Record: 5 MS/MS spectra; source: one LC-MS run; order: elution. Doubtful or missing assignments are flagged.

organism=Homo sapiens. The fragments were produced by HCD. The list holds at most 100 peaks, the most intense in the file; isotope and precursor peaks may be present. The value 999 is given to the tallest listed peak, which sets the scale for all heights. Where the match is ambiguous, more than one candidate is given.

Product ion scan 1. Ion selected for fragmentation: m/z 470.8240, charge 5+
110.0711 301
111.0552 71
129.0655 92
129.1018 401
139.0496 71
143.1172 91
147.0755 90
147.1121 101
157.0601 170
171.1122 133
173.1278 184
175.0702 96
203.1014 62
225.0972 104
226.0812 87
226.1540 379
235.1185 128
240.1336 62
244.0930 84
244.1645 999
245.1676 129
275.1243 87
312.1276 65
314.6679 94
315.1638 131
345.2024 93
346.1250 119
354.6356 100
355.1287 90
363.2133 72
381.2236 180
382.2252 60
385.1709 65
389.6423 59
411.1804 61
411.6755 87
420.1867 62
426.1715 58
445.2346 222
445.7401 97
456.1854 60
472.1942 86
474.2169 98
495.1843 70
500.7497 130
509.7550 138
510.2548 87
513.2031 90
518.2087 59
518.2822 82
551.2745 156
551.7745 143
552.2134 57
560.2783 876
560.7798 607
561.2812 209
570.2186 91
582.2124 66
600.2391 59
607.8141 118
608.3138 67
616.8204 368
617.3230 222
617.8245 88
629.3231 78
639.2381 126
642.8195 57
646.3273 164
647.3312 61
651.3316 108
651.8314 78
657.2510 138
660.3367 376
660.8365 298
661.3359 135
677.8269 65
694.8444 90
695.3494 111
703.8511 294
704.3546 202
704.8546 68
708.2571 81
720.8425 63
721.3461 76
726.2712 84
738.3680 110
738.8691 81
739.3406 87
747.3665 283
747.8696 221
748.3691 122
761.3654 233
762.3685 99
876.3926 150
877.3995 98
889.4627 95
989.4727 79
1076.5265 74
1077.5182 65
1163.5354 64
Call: LGSSHSNSSSSSLTEKDQHHPK (prob. 0.99)
Intensity explained: 75% | Order not fixed by the main ion series: L1-G2, S3-S9, D17-Q18
Identified fragments:
ion	m/z
y2	244.1645
y9^2+	560.2783
y9^2+ isotope	560.7798
y1-H2O	129.1018
y2-H2O	226.1540
y11^2+	660.3367
y10^2+	616.8204
imm. H	110.0711
y11^2+ isotope	660.8365
y12^2+	703.8511
y13^2+	747.3665
y6	761.3654
y7^2+	445.2346
y10^2+ isotope	617.3230
y13^2+ isotope	747.8696
y9^2+ 2nd isotope	561.2812
y12^2+ isotope	704.3546
y3	381.2236
int SS-H2O	157.0601
y9-H2O^2+	551.2745
y9-H2O^2+ isotope	551.7745
y8^2+	509.7550
y11^2+ 2nd isotope	661.3359
b2	171.1122
y5-NH3^2+	315.1638
y8-H2O^2+	500.7497
y2 isotope	245.1676
int HP	235.1185
y13^2+ 2nd isotope	748.3691
y10-H2O^2+	607.8141
y12-H2O^2+ isotope	695.3494
y13-H2O^2+	738.3680
y11-H2O^2+	651.3316
int SH	225.0972
y1	147.1121
y6 isotope	762.3685
int TEKD	474.2169
y7^2+ isotope	445.7401
int SS	175.0702
y7	889.4627
a2	143.1172
y12-H2O^2+	694.8444
int SS-CO	147.0755
y10^2+ 2nd isotope	617.8245
y8^2+ isotope	510.2548
int HH	275.1243
int DQ	244.0930
y4	518.2822
y13-H2O^2+ isotope	738.8691
y11-H2O^2+ isotope	651.8314
y3-H2O	363.2133
y12^2+ 2nd isotope	704.8546
y10-H2O^2+ isotope	608.3138
int SSH	312.1276
b3-H2O	240.1336
b9-H2O^2+	420.1867
y3 isotope	382.2252
int DQHH	518.2087
int SHSN	426.1715

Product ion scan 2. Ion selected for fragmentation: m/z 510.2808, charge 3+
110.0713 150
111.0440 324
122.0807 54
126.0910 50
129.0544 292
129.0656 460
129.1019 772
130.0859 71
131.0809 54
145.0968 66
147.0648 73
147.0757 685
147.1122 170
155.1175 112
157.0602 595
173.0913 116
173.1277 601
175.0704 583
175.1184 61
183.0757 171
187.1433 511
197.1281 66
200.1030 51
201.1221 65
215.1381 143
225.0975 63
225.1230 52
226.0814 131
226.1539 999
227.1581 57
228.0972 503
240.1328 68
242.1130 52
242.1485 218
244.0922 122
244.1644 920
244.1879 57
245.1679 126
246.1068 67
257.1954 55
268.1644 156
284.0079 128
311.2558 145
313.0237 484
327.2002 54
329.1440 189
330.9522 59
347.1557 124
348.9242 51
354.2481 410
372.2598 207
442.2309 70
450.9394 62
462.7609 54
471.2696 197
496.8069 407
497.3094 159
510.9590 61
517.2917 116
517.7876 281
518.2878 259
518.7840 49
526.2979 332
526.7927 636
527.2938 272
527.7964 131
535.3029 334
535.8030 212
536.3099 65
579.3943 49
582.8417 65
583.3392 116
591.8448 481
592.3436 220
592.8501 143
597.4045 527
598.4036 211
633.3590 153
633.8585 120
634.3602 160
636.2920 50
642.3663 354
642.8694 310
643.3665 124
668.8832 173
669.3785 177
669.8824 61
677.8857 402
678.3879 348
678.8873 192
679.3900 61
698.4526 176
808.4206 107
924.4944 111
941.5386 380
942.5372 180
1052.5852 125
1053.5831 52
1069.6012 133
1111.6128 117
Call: SSATIQNETPKKKP (prob. 0.99)
Intensity explained: 69% | Order not fixed by the main ion series: N7-E8, P10-K11, K13-P14
Identified fragments:
ion	m/z
y2-H2O	226.1539
y2	244.1644
a2	147.0757
y9-NH3^2+	526.7927
b2-H2O	157.0602
b2	175.0704
y5	597.4045
int TI-CO	187.1433
b3-H2O	228.0972
y10^2+	591.8448
y3-H2O	354.2481
y12^2+	677.8857
y8	941.5386
y11^2+	642.3663
y12^2+ isotope	678.3879
y9^2+	535.3029
y9-H2O^2+	526.2979
y11^2+ isotope	642.8694
y9-NH3^2+ isotope	527.2938
y10^2+ isotope	592.3436
int IQ	242.1485
y9^2+ isotope	535.8030
y5 isotope	598.4036
y3	372.2598
y8^2+	471.2696
y12^2+ 2nd isotope	678.8873
b4-H2O	329.1440
y8 isotope	942.5372
y12-NH3^2+	669.3785
y6	698.4526
y12-H2O^2+	668.8832
y11-H2O^2+ 2nd isotope	634.3602
y11-H2O^2+	633.3590
y10^2+ 2nd isotope	592.8501
int TI	215.1381
y9	1069.6012
int NE-H2O	226.0814
y9-NH3^2+ 2nd isotope	527.7964
y2 isotope	245.1679
y9-NH3	1052.5852
b4	347.1557
y11^2+ 2nd isotope	643.3665
int NE	244.0922
y11-H2O^2+ isotope	633.8585
y10-NH3^2+	583.3392
int AT	173.0913
b5-H2O	442.2309
b3	246.1068
int AT-CO	145.0968
int TI-H2O	197.1281
y9^2+ 2nd isotope	536.3099
y10-H2O^2+	582.8417
y12^2+ 3rd isotope	679.3900
y12-NH3^2+ isotope	669.8824
y2-H2O isotope	227.1581
int KK	257.1954
y8-NH3^2+	462.7609
int TPK	327.2002
y9-NH3 isotope	1053.5831

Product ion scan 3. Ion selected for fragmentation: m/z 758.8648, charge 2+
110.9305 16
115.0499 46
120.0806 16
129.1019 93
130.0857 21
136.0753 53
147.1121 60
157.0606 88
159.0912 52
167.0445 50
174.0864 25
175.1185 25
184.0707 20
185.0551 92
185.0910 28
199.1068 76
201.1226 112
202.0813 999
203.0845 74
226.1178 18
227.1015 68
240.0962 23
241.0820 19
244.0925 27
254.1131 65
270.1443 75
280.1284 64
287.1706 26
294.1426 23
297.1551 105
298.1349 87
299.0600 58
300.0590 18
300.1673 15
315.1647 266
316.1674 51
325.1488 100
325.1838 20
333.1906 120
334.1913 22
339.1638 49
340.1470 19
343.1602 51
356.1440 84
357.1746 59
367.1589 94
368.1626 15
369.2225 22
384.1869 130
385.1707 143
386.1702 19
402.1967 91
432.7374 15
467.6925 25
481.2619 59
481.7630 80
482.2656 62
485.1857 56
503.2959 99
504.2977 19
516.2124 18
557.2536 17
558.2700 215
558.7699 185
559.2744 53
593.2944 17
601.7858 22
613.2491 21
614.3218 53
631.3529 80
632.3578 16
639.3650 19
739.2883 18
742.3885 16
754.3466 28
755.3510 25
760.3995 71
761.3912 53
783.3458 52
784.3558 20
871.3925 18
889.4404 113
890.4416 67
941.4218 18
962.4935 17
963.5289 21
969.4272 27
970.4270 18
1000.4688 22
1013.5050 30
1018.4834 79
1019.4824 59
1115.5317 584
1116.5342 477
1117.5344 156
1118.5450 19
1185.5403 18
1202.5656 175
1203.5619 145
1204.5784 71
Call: SNLSPEEEQGLWK (prob. 0.99)
Intensity explained: 74% | Order not fixed by the main ion series: S1-N2, G10-L11
Identified fragments:
ion	m/z
b2	202.0813
y9	1115.5317
y9 isotope	1116.5342
b3	315.1647
y9^2+	558.2700
y9^2+ isotope	558.7699
y10	1202.5656
y9 2nd isotope	1117.5344
y10 isotope	1203.5619
b4-NH3	385.1707
b4-H2O	384.1869
y2	333.1906
y7	889.4404
int LS	201.1226
b3-H2O	297.1551
y4	503.2959
y1-H2O	129.1019
b2-NH3	185.0551
b4	402.1967
b3-NH3	298.1349
int PEE	356.1440
y5	631.3529
y8	1018.4834
int PE-CO	199.1068
b2 isotope	203.0845
int PE	227.1015
y7 isotope	890.4416
y1	147.1121
y8 isotope	1019.4824
int PEEE	485.1857
y5-NH3	614.3218
y9^2+ 2nd isotope	559.2744
imm. W	159.0912
b3 isotope	316.1674
int SP	185.0910
a3	287.1706
a2	174.0864
y8-H2O	1000.4688
y2 isotope	334.1913
y10^2+	601.7858
y1-NH3	130.0857
b2-H2O	184.0707
y9 3rd isotope	1118.5450
b4-NH3 isotope	386.1702
y4 isotope	504.2977
y10-NH3	1185.5403
y5 isotope	632.3578
y6-H2O	742.3885
int LW	300.1673

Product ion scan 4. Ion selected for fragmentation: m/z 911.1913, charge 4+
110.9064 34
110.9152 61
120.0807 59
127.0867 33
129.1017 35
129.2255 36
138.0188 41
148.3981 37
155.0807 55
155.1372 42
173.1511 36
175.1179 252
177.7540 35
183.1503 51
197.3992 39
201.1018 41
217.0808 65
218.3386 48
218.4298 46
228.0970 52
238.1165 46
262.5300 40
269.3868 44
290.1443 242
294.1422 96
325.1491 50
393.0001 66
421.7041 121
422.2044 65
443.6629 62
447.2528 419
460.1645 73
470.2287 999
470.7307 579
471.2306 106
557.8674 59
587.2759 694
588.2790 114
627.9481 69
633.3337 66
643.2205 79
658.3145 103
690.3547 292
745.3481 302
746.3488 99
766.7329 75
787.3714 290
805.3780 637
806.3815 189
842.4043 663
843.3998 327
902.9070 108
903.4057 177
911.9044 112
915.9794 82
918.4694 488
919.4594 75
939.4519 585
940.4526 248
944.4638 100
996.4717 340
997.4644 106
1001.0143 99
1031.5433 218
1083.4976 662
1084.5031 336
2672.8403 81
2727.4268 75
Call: PLKNQDEINKNVMSAFGLTDDQVSGPPSAPAEDR picked at isotope +1 (prob. 0.40) or PLKNQDEINKN(+0.98)VMSAFGLTDDQVSGPPSAPAEDR (prob. 0.15) or PLKN(+0.98)QDEINKNVMSAFGLTDDQVSGPPSAPAEDR (prob. 0.15) or PLKNQDEIN(+0.98)KNVMSAFGLTDDQVSGPPSAPAEDR (prob. 0.10) or something else (prob. 0.20)
Identified fragments (top candidate):
ion	m/z
y9^2+	470.2287
y5	587.2759
y8	842.4043
y11	1083.4976
y9	939.4519
y9^2+ isotope	470.7307
y10	996.4717
y11 isotope	1084.5031
y7	745.3481
y1	175.1179
y9 isotope	940.4526
y2	290.1443
y8^2+	421.7041
y5 isotope	588.2790
y9^2+ 2nd isotope	471.2306
y6	658.3145
y7 isotope	746.3488
y5^2+	294.1422
int TDDQ	460.1645
int TD	217.0808
y8^2+ isotope	422.2044
imm. F	120.0807
int GP	155.0807
a2	183.1503
int GP-CO	127.0867

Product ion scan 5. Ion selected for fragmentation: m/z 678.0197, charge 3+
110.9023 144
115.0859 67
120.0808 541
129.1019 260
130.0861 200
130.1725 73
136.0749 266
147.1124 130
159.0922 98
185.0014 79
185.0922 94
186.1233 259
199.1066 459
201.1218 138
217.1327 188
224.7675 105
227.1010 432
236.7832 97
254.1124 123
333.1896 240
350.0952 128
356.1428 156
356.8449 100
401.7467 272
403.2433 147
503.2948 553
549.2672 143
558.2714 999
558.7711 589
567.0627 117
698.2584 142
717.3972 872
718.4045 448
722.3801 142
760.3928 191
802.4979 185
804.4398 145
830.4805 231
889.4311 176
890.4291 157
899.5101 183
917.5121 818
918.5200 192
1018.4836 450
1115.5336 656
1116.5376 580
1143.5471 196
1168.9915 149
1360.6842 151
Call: HHKISNLSPEEEQGLWK (prob. 0.90)
Intensity explained: 51% | Order not fixed by the main ion series: H1-S8, E12-Q13, G14-L15
Identified fragments:
ion	m/z
y9^2+	558.2714
y9	1115.5336
y9^2+ isotope	558.7711
y9 isotope	1116.5376
y4	503.2948
int PE-CO	199.1066
y8	1018.4836
int PE	227.1010
y1-H2O	129.1019
y2	333.1896
y1-NH3	130.0861
y6	760.3928
y7	889.4311
y7 isotope	890.4291
int PEE	356.1428
y9-H2O^2+	549.2672
int IS	201.1218
y1	147.1124
imm. W	159.0922
int SP	185.0922